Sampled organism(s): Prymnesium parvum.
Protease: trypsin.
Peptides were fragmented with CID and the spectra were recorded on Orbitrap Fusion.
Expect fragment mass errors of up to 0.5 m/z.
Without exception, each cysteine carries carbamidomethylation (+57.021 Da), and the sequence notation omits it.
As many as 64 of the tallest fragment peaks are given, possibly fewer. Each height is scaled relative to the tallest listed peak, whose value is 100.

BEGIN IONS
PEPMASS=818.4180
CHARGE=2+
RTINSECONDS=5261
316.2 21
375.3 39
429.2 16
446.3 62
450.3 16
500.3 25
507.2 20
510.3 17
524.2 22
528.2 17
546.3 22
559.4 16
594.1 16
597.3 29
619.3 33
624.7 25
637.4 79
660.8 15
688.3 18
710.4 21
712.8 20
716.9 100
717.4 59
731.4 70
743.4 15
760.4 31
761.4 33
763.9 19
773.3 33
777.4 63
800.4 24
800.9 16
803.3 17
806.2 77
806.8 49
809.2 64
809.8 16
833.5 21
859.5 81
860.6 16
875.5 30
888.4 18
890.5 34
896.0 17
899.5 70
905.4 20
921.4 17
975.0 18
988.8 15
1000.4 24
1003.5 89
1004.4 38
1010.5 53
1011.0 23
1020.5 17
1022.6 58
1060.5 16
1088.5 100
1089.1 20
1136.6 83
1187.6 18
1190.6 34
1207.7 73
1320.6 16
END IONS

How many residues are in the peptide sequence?
15 residues.

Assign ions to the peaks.
375.3 [y3 +SLR], 446.3 [y4 +A], 559.4 [y5 +I], 731.4 [y7 +GD], 859.5 [y8 +Q], 1022.6 [y9 +Y], 1136.6 [y10 +N], 1207.7 [y11 +A], 660.8 [y12++ +L], 710.4 [y13++ +V], 316.2 [b3 +SEV], 429.2 [b4 +L], 500.3 [b5 +A], 777.4 [b7 +NY], 905.4 [b8 +Q], 1190.6 [b11 +GDI], 597.3 [b6-NH3], 888.4 [b8-NH3], 1060.5 [b10-NH3], 1320.6 [y12 or a13], 809.2 [prec-H2O++], 860.6 [y8 isotope]

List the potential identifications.
SEVLANYQGDIASLR, firm, 99%

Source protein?
Alpha-galactosidase (AB1Y20_019588, A0AB34JRG3), residues 142 to 156.